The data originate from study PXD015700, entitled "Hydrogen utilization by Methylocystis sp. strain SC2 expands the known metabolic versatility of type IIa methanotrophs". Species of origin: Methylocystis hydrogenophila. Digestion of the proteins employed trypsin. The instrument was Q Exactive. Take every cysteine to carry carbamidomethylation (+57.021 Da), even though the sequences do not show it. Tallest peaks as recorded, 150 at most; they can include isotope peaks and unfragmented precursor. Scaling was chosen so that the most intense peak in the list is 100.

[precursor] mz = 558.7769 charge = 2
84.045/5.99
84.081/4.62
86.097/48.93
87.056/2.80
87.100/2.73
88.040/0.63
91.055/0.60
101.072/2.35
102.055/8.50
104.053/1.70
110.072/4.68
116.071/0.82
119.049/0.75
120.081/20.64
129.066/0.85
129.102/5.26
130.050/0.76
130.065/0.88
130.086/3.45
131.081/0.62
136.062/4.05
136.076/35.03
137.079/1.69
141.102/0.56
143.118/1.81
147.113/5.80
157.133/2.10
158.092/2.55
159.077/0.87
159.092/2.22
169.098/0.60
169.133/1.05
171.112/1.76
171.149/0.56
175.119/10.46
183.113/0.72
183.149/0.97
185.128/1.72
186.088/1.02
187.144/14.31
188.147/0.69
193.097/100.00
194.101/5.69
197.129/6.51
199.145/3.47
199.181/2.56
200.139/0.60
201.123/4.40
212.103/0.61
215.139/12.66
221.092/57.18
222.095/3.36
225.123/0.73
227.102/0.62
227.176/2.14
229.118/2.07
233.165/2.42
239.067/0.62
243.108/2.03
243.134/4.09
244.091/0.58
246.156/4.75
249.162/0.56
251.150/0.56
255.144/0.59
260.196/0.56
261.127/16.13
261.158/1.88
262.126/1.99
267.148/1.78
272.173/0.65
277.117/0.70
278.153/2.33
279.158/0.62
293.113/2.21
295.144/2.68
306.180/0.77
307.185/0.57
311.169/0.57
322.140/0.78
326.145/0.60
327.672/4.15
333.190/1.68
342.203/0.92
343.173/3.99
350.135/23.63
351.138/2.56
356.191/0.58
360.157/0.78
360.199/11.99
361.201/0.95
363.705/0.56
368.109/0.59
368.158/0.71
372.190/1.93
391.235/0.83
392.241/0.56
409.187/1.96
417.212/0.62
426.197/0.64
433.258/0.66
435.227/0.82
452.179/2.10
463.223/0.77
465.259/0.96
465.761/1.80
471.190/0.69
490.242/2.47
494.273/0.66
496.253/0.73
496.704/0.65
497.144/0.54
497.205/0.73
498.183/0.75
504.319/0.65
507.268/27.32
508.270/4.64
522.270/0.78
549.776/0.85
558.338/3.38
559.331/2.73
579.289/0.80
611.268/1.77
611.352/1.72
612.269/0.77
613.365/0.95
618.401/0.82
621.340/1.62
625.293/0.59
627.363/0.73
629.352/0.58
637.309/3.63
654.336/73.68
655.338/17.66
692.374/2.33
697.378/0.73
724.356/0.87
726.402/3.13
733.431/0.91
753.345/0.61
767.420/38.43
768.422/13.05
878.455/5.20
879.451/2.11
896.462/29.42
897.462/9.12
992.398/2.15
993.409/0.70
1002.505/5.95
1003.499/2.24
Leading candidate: GYEIFFNAR, 99%
Error: -0.7 ppm; Share of listed intensity explained: 78%; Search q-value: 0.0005; Neutral mass: 1115.539 Da
Fragment assignments: [(193.097, "a2"), (654.336, "y5"), (221.092, "b2"), (86.097, "imm L/I"), (767.420, "y6"), (136.076, "imm Y"), (896.462, "y7"), (507.268, "y4"), (350.135, "b3"), (120.081, "imm F"), (655.338, "y5 13C"), (768.422, "y6 13C"), (215.139, "internal EI-CO"), (360.199, "y3"), (175.119, "y1"), (897.462, "y7 13C"), (102.055, "imm E"), (84.045, "imm E-H2O"), (194.101, "a2 13C"), (878.455, "y7-H2O"), (246.156, "y2"), (508.270, "y4 13C"), (327.672, "y5++"), (243.134, "internal EI"), (343.173, "y3-NH3"), (637.309, "y5-NH3"), (222.095, "b2 13C"), (87.056, "imm N"), (87.100, "imm L/I 13C"), (295.144, "internal FF"), (351.138, "b3 13C"), (158.092, "y1-NH3"), (490.242, "y4-NH3"), (233.165, "internal IF-CO"), (293.113, "internal YE"), (879.451, "y7-H2O 13C"), (409.187, "internal FFN"), (261.158, "internal IF"), (267.148, "internal FF-CO"), (137.079, "imm Y 13C"), (186.088, "internal NA"), (361.201, "y3 13C"), (549.776, "precursor-H2O++"), (435.227, "a4"), (522.270, "internal IFFN"), (322.140, "a3"), (463.223, "b4"), (225.123, "internal EI-H2O")]